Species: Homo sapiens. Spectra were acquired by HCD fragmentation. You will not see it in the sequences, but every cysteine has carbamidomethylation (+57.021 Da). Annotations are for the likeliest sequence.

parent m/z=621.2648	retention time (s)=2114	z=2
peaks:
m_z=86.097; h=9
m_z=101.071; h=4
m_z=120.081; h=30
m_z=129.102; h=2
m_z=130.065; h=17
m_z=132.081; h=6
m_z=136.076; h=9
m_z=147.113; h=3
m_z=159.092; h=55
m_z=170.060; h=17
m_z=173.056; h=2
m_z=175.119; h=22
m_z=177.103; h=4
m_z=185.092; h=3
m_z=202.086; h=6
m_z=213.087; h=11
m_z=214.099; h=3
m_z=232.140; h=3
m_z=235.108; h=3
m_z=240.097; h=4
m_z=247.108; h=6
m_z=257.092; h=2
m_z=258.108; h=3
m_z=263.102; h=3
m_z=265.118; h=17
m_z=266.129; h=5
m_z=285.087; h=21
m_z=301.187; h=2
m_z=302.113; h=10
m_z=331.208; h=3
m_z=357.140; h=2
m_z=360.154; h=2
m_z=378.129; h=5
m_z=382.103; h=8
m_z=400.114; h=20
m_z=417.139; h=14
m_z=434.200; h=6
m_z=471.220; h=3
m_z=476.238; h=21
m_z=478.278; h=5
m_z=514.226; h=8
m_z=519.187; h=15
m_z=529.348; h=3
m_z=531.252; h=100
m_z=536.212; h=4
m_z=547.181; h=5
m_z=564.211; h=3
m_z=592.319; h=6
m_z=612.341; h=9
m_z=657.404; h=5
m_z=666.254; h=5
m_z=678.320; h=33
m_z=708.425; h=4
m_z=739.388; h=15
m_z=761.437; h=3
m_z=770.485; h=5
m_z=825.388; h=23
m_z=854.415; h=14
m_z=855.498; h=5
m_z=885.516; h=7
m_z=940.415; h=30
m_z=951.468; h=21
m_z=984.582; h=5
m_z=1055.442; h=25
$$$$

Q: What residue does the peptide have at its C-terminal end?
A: Residue: arginine (R).

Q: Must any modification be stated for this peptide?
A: No, nothing to report.

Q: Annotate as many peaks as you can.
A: y1 (175.119), y4 (434.200), y5 (531.252), y5++ (266.129), y6 (678.320), y7 (825.388), y8 (940.415), y9 (1055.442), b2 (302.113), b3 (417.139), b4 (564.211), y3-NH3 (360.154), y5-NH3 (514.226), a4 (536.212), internal DF-CO (235.108), internal DF (263.102), internal PGSD (357.140), internal DDF (378.129), F immonium (120.081), W immonium (159.092)

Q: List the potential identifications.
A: WDDFFPGSDR
Certainty: confident
Runners-up: none

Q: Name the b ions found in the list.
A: b2, b3 and b4.